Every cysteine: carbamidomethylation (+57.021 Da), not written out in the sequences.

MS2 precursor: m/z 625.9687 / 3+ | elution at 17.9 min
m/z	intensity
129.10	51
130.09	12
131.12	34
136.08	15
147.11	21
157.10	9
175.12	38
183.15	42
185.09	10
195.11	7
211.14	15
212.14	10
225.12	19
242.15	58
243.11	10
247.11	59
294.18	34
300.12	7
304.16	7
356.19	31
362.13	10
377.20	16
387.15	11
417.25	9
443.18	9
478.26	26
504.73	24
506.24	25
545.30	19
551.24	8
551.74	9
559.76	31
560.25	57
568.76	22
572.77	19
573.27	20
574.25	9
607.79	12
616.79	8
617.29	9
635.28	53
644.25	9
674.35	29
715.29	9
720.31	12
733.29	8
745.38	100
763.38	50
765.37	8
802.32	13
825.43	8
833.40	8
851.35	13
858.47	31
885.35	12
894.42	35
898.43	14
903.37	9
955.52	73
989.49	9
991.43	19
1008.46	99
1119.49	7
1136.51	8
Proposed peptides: no peptide assigned
Observed mass: 1874.884 Da

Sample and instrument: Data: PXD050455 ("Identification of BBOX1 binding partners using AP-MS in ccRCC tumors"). The specimen is from Homo sapiens. The sample: material: cell-derived xenograft tumor; extract: HA-agarose immunoprecipitate, tryptic digest. The sample was digested using trypsin. Precursors were fragmented using HCD; instrument: Q Exactive HF.